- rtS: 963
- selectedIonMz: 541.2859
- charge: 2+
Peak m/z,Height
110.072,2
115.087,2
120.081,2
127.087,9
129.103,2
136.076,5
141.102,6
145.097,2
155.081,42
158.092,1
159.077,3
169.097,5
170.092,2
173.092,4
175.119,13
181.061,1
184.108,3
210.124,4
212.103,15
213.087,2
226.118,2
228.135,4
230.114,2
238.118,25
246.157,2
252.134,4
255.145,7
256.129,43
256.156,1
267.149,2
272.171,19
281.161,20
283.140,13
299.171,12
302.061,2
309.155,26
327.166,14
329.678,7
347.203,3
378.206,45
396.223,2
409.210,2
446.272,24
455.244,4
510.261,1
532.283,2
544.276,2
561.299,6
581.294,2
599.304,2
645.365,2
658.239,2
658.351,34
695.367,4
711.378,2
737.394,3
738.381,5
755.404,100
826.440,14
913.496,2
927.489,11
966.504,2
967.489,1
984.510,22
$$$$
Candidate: PGTAPPDVTAR
Certainty: 99%
Runners-up: n/a
PTMs: none
Theoretical neutral mass: 1080.5564 Da
Precursor error: +0.8 ppm
Share of listed intensity explained: 83%
Bond coverage: 10 of 10
From protein: Uncharacterized protein (CHLRE_12g484900v5, A0A2K3D1R4)
Organism: Chlamydomonas reinhardtii
Observed mass: 1080.557 Da
Order taken from the database: none
Assigned peaks:
- y1 +R, 175.119
- y2 +A, 246.157
- y3 +T, 347.203
- y4 +V, 446.272
- y5 +D, 561.299
- y6 +P, 658.351
- y6²⁺, 329.678
- y7 +P, 755.404
- y7²⁺, 378.206
- y8 +A, 826.440
- y9 +T, 927.489
- y10 +G, 984.510
- b2 +PG, 155.081
- b3 +T, 256.129
- b4 +A, 327.166
- y1-NH3, 158.092
- y5-NH3, 544.276
- y7-H2O, 737.394
- y7-NH3, 738.381
- y9-H2O²⁺, 455.244
- y10-H2O, 966.504
- y10-NH3, 967.489
- b3-H2O, 238.118
- b4-H2O, 309.155
- a2, 127.087
- a3, 228.135
- a4, 299.171
- precursor-H2O²⁺, 532.283
- int(AP-CO), 141.102
- int(TA-CO), 145.097
- int(GT), 159.077
- int(AP), 169.097
- int(TA), 173.092
- int(GTA-H2O), 212.103
- int(PD), 213.087
- int(GTA), 230.114
- int(PPDV), 409.210
- int(PPDVTA), 581.294

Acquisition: The sample was obtained from Chlamydomonas reinhardtii. Cilia isolated by pH shock deciliation and sucrose gradient; RIPA lysis, acetone precipitation, reduction/alkylation, trypsin digestion in SDC; nano-LC C18 (EASY-nLC1200) on Q Exactive HF-X, DDA top 20 HCD; label-free quantification. Digested with trypsin. Frag. method: HCD.